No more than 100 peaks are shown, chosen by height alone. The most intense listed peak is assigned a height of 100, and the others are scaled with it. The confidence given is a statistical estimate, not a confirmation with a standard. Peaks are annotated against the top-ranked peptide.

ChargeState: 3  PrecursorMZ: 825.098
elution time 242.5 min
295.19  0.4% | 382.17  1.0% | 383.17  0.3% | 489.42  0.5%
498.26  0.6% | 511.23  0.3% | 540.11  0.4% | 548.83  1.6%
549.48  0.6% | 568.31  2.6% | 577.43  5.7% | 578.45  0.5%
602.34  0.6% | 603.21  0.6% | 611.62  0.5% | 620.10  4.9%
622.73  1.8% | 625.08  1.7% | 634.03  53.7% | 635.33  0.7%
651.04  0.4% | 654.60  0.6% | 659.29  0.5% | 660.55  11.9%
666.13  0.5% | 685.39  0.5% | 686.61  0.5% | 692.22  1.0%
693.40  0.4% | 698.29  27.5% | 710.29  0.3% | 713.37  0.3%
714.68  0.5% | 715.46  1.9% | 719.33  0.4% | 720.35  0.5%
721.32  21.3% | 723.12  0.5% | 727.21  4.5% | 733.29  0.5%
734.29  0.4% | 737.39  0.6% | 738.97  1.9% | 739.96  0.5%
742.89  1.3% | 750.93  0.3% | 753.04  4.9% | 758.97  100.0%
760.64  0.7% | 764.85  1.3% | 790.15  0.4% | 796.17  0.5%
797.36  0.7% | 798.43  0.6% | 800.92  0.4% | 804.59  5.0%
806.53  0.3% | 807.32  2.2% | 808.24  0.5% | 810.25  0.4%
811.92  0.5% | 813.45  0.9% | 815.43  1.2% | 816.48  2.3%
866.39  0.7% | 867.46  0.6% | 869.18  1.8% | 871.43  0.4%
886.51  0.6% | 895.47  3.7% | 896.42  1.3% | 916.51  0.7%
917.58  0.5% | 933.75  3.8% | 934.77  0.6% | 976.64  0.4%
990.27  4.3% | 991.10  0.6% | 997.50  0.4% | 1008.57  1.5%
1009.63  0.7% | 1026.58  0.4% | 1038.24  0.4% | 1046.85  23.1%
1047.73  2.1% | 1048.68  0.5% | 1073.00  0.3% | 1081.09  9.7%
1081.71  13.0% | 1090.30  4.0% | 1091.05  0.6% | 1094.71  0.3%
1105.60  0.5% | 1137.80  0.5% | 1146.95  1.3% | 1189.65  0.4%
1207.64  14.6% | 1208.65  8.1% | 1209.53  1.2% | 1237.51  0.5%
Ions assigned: 577.43 is b9²⁺, 634.03 is b10²⁺, 804.59 is b13²⁺, 933.75 is b15²⁺, 990.27 is b16²⁺, 1046.85 is b17²⁺, 1081.09 is b18-H2O²⁺, 1090.30 is b18²⁺, 1207.64 is y10, 1208.65 is y10 13C
First choice: [TMT6plex]-GSHIQENTGIPLMEELISIY
Probability correct: 99%
Chemical formula: C107[13C]4H178N25[15N]O35S | Calculated mass: 2472.2773 Da | Explained intensity: 34% | Cleavages seen: 7 of 19 | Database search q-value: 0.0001 | Protein match: Acyl-CoA dehydrogenase family member 11 (Acad11, B3DMA2) | Location: 272-291 | Species: Rattus norvegicus | Cleavage: one end was not made by the enzyme | Stretches of unproven order: G1-G9, P11-M13, I19-Y20

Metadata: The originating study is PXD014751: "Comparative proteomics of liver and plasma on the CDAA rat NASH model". Sample organism: Rattus norvegicus. Recorded for this sample: strain: Han Wistar (RjHan:WI); time: 12 weeks on diet; diet: CDAA and CSAA animals mixed in one TMT plex. Peptides were produced with trypsin as the protease. Setup: Orbitrap Fusion Lumos, CID. Fragment m/z values are accurate only to about 0.5.